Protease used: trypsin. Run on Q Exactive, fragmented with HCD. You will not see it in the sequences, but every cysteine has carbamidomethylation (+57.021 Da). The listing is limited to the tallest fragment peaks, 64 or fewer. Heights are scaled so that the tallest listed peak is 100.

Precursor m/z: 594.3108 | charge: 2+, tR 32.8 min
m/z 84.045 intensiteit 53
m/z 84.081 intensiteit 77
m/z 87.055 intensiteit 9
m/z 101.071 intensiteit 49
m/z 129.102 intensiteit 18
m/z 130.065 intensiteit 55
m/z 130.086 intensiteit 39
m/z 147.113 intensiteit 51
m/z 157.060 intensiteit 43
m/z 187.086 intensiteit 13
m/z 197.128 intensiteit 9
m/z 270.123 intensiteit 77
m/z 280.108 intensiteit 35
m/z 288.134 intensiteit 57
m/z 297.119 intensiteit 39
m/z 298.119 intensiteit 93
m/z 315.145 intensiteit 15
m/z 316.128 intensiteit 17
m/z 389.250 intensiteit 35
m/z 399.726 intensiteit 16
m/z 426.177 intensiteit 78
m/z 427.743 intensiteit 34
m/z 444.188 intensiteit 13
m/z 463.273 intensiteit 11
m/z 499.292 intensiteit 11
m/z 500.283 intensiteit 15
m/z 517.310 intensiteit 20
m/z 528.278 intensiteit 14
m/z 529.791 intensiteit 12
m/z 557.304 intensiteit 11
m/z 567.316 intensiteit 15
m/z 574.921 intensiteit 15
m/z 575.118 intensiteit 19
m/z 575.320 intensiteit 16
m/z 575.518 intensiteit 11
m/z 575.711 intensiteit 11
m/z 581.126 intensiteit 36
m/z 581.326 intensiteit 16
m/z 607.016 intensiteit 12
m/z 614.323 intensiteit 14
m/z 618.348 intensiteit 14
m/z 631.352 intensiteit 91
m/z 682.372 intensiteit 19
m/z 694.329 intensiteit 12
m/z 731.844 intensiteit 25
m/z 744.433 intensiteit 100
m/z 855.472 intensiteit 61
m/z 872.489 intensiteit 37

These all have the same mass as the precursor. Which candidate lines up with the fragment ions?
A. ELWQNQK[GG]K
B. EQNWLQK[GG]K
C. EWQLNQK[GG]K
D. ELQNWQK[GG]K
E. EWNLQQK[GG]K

C. Matched ions (b and y): 5 for A, 4 for B, 9 for C, 4 for D and 6 for E.

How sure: 99%
Labelled peaks: 84.045 E-H2O immonium, 84.081 K-NH3 immonium, 87.055 N immonium, 101.071 Q immonium, 129.102 y(1)-H2O, 130.086 y(1)-NH3, 147.113 y(1), 288.134 a(2), 298.119 b(2)-H2O, 315.145 internal WQ, 316.128 b(2), 389.250 y(2), 426.177 b(3)-H2O, 444.188 b(3), 500.283 y(3)-NH3, 517.310 y(3), 529.791 y(7)²⁺, 614.323 y(4)-NH3, 631.352 y(4), 744.433 y(5), 855.472 y(6)-NH3, 872.489 y(6)